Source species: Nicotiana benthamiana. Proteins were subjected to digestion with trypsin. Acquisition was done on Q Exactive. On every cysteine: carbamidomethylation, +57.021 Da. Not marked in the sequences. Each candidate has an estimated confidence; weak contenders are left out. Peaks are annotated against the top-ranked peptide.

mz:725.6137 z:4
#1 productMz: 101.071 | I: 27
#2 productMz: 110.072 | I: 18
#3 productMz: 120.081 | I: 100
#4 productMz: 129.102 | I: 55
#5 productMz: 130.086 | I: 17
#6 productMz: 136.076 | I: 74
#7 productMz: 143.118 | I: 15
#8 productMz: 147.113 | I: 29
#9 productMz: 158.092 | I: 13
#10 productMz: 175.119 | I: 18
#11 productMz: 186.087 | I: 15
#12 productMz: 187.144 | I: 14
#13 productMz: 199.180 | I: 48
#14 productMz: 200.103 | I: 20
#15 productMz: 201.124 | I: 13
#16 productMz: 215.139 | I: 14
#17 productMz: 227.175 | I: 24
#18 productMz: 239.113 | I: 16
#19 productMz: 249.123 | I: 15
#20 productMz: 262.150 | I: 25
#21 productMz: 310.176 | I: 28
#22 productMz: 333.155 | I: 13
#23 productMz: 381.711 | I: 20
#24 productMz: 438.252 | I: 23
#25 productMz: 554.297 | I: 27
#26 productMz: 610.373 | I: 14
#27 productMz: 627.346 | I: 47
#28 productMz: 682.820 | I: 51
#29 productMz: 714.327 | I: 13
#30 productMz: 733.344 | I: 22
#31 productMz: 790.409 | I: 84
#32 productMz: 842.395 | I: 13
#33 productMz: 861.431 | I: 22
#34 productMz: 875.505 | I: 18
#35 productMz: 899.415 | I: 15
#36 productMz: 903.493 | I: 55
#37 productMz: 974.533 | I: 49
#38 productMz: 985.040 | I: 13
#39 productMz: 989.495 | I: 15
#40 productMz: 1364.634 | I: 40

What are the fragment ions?
147.11 = y1 +K, 310.18 = y2 +Y, 554.30 = y4 +PF, 714.33 = y5 +C, 989.50 = y7 +KF, 1364.63 = y10 +PYD, 682.82 = y10^2, 733.34 = y11^2 +T, 842.40 = y13^2 +AF, 899.42 = y14^2 +N, 227.18 = b2 +LL, 627.35 = b5 +RED, 790.41 = b6 +Y, 903.49 = b7 +L, 974.53 = b8 +A, 129.10 = y1-H2O, 130.09 = y1-NH3, 199.18 = a2, 158.09 = internal NA-CO, 186.09 = internal NA, 200.10 = internal AQ, 249.12 = internal FT, 333.16 = internal NAF, 101.07 = immonium Q, 120.08 = immonium F, 136.08 = immonium Y

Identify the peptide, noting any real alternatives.
LLREDYLAQNAFTPYDKFCPFYK (confidence 0.90)

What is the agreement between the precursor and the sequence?
Against the calculated m/z of 725.6085, the error is +7.1 ppm.

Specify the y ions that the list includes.
y1, y2, y4, y5, y7, y10, y11, y13 and y14.

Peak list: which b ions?
b2, b5, b6, b7 and b8.